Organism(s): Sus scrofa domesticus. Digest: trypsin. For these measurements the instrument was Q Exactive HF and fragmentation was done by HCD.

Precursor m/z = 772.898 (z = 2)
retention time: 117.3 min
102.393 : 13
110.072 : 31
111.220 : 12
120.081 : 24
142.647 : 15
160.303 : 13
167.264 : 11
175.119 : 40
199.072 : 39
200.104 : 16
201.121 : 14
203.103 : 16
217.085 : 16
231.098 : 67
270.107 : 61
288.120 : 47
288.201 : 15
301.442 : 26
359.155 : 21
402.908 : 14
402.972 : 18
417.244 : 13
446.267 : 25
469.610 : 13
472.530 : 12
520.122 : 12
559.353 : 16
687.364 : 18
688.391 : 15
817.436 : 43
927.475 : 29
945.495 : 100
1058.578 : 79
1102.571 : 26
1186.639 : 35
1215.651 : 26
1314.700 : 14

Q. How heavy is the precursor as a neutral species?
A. Computed: 1543.781 Da. Method: (m/z − 1.00728) × 2.

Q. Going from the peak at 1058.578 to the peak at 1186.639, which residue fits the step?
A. The observed gap, 128.061, agrees with the residue mass of glutamine (Q), 128.059.

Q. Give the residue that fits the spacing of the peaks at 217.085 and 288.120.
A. Subtraction gives 71.035, which matches the residue mass of alanine (A) (71.037).

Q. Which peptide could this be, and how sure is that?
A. DTAAQIQEELGTLR (0.99)

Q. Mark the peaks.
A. [(175.119, "y1"), (199.072, "b2-H2O"), (200.104, "internal AQ"), (217.085, "b2"), (270.107, "b3-H2O"), (288.120, "b3"), (288.201, "y2"), (359.155, "b4"), (446.267, "y4"), (559.353, "y5"), (688.391, "y6"), (817.436, "y7"), (927.475, "y8-H2O"), (945.495, "y8"), (1058.578, "y9"), (1186.639, "y10")]

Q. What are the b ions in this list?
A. b2, b3 and b4.

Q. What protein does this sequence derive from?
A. Sad1 and UNC84 domain containing 2 (SUN2, A0A0B8RT38), residues 363 to 376.